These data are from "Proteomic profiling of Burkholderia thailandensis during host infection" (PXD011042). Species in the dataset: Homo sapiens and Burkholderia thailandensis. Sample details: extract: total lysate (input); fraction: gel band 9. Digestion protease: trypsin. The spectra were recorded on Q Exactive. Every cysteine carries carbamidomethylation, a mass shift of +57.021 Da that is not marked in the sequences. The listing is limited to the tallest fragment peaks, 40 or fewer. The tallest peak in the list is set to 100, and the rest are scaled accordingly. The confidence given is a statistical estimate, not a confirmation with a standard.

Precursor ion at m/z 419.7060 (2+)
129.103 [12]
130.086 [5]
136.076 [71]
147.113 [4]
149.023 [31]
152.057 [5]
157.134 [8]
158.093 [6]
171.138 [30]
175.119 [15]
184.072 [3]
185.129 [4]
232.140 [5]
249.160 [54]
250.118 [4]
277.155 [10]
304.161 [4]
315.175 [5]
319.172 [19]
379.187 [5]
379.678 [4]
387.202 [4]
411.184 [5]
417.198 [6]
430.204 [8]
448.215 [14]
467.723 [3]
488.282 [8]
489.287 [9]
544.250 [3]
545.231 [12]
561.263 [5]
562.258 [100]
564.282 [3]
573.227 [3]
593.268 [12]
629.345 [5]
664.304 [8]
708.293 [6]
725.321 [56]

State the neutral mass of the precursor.
Applying (m/z − 1.00728) × 2 yields 837.397 Da.

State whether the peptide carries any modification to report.
The answer is no.

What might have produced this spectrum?
IYNESGR
Confidence: very strong

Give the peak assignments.
y1+ 175.119
y2+ 232.140
y3+ 319.172
y4+ 448.215
y5+ 562.258
y6+ 725.321
b2+ 277.155
y1-NH3+ 158.093
y4-H2O+ 430.204
y5-H2O+ 544.250
y5-NH3+ 545.231
y6-NH3+ 708.293
a2+ 249.160
immonium Y 136.076

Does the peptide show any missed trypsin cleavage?
It has none.